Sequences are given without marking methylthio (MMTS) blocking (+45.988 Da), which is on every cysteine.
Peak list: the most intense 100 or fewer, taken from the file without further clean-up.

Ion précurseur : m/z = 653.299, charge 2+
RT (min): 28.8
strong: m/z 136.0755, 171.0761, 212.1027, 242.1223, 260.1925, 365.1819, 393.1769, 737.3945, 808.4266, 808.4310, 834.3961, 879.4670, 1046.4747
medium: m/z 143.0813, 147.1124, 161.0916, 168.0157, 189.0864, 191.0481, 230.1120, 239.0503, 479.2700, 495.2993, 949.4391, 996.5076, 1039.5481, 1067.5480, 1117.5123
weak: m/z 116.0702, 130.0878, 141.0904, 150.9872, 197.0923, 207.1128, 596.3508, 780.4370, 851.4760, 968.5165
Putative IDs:
1. STAPDTRPVAAAC | 0.99
Modifications: only the fixed ones
Elemental formula: C52H88N16O19S2
Calculated monoisotopic mass: 1304.5853 Da
Matched intensity: 44%
Bond coverage: 8 of 12
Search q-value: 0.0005
Observed mass: 1304.583 Da
Cleavage: one end was not made by the enzyme
Fragment matches: 168.02 y1 | 239.05 y2 | 834.40 y8 | 949.44 y9 | 1046.47 y10 | 1117.51 y11 | 189.09 b2 | 365.18 b7++ | 996.51 b10 | 1067.55 b11 | 171.08 b2-H2O | 161.09 a2 | 968.52 a10 | 1039.55 a11 | 143.08 internal AA

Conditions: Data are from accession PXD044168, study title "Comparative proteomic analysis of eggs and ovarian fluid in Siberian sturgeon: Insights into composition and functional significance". Sample source (organism): Acipenser baerii. The proteins had been digested by trypsin. Measurements were performed with Orbitrap Exploris 480 as the instrument.